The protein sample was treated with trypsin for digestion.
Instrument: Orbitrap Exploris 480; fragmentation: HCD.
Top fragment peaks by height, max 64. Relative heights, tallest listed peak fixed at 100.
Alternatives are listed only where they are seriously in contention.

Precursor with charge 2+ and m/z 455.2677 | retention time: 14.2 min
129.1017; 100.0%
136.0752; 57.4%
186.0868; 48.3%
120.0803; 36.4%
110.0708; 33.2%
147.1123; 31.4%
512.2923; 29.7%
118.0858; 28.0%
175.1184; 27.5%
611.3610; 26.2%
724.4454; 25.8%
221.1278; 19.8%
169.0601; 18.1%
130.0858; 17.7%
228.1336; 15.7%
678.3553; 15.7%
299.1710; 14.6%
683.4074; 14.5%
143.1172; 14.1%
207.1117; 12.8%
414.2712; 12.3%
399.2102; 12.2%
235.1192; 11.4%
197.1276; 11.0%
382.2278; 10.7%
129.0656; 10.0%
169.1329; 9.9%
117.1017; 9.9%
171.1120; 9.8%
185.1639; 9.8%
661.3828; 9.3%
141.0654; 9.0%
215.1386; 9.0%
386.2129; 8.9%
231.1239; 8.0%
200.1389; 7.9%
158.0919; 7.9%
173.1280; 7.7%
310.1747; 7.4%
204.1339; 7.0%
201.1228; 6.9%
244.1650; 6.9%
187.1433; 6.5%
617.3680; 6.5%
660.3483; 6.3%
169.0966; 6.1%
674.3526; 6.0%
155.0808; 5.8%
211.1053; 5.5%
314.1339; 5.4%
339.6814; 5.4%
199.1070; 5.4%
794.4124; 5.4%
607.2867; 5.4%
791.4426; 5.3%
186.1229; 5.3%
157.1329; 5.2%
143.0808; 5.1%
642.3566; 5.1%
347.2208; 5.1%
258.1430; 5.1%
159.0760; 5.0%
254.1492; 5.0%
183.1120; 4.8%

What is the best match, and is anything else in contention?
1. GQLVLSHR (almost certain, 99%)

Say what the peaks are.
110.0708 = imm. H; 158.0919 = a2; 169.0601 = b2-NH3; 175.1184 = y1; 186.0868 = b2; 299.1710 = b3; 399.2102 = y3; 512.2923 = y4; 611.3610 = y5; 724.4454 = y6

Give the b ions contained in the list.
b2 and b3.

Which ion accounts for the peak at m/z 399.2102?
m/z 399.2102, ion y3, the last 3 residues (SHR), charge 1+.

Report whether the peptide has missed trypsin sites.
No missed sites.

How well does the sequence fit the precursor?
The m/z calculates to 455.2669, so the error is +1.8 ppm.